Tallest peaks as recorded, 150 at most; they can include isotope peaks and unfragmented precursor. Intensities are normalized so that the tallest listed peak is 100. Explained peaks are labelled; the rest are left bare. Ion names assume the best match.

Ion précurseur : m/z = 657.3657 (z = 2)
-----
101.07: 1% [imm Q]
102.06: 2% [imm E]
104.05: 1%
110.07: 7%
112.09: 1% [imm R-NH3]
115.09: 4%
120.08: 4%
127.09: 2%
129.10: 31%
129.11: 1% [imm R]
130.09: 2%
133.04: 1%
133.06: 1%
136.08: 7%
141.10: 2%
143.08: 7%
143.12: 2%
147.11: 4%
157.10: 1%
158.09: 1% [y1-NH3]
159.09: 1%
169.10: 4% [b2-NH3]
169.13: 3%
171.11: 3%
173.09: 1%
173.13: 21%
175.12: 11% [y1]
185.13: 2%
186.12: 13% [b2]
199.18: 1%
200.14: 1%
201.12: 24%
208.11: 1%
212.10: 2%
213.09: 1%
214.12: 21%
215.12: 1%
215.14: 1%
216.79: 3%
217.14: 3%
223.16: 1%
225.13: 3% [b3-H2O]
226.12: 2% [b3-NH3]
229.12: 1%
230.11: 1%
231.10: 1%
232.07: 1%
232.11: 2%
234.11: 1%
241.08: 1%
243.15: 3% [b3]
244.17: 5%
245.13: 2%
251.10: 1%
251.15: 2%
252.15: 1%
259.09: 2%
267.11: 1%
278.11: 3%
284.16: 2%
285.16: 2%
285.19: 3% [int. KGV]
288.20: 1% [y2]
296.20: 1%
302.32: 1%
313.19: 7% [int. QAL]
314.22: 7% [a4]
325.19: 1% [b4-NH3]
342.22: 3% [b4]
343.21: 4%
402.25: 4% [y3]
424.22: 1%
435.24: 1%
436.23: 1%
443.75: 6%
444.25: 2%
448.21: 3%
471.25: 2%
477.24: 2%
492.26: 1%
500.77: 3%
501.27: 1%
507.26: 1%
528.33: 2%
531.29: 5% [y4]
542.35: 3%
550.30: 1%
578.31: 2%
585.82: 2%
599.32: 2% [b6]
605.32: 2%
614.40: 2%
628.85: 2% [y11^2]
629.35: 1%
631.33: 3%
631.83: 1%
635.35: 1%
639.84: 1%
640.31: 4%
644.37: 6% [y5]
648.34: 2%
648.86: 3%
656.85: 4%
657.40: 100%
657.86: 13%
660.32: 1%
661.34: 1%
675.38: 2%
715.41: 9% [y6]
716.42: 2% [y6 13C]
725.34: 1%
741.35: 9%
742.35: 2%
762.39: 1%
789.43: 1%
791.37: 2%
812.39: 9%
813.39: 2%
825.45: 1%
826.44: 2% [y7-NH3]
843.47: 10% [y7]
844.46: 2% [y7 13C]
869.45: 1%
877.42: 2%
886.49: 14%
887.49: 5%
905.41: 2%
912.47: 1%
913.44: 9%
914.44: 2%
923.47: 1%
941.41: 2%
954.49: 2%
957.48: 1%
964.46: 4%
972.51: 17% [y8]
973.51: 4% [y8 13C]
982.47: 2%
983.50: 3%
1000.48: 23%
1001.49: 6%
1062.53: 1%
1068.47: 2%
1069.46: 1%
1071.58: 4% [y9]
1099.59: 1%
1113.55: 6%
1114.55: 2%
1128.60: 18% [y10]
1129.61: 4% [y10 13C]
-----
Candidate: GKGVEQALENIR (0.90)
Formula: C55H96N18O19 | Calculated mass: 1312.7099 Da | Matched intensity: 24% | Bond coverage: 11 of 11 | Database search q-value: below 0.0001 | Taxon: Giardia duodenalis | Measured neutral mass: 1312.717 Da
Further peaks fit a co-eluting peptide: SLLSTATYNSTR/2 at m/z 657.34, with b2 201.12, y4 477.24, y5 640.31, y6 741.35, y7 812.39, y8 913.44, y10 1113.55

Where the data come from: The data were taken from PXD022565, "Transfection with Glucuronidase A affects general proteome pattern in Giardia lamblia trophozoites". Species sampled: Giardia duodenalis assemblage B. The enzyme used for digestion was trypsin. Instrument and fragmentation method: Q Exactive HF, HCD.